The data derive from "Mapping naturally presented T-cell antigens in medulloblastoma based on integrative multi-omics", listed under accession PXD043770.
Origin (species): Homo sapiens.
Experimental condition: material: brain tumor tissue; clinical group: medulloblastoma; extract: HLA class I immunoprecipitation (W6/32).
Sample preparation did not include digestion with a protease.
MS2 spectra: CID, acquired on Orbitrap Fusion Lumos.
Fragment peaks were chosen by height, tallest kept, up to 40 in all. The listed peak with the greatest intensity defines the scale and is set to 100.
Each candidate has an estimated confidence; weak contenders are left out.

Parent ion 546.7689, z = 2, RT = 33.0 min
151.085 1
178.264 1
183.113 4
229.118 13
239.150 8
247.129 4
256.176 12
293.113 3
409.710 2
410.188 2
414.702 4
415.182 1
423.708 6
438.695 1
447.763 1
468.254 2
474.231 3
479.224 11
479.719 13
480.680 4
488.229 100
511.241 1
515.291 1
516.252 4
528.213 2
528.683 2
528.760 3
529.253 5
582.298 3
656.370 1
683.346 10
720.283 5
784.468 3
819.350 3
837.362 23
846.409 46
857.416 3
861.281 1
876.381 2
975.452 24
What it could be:
1. VRPDNTYEV	confident, 99%
Modified residues: none; Molecular formula: C47H73N13O17; Calculated mass: 1091.5247 Da; Precursor error: -1.4 ppm; Explained intensity: 86%; Cleavages seen: 6 of 8; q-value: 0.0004; Protein's organism: Homo sapiens
Marked peaks:
229.12: y2-H2O
239.15: b2-NH3
247.13: y2
256.18: b2
293.11: internal YE
410.19: y3
414.70: b7-H2O++
423.71: b7++
468.25: b4
479.22: b8-H2O++
479.72: b8-NH3++
488.23: b8++
511.24: y4
582.30: b5
683.35: b6
720.28: internal PDNTYE
819.35: y7-H2O
837.36: y7
846.41: b7
975.45: b8